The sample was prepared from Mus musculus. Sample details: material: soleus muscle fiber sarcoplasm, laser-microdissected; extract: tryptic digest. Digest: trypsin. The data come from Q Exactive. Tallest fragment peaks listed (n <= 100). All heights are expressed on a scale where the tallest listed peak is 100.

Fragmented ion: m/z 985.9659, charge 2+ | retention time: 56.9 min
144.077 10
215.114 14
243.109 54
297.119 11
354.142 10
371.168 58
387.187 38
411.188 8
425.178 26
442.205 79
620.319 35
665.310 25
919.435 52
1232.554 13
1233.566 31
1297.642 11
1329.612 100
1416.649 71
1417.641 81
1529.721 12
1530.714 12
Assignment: (cam)-NAAGAISPPSEPSDAITC(cam)R
Conf.: 0.30
Explained peaks:
  144.077 a1
  215.114 a2
  243.109 b2
  297.119 b3-NH3
  354.142 b4-NH3
  371.168 b4
  387.187 internal SDAI
  411.188 internal PPSE
  425.178 b5-NH3
  442.205 b5
  620.319 y5
  665.310 y12(2+)
  919.435 y8
  1232.554 y11
  1329.612 y12
  1416.649 y13
  1417.641 y13+i
  1529.721 y14
  1530.714 y14+i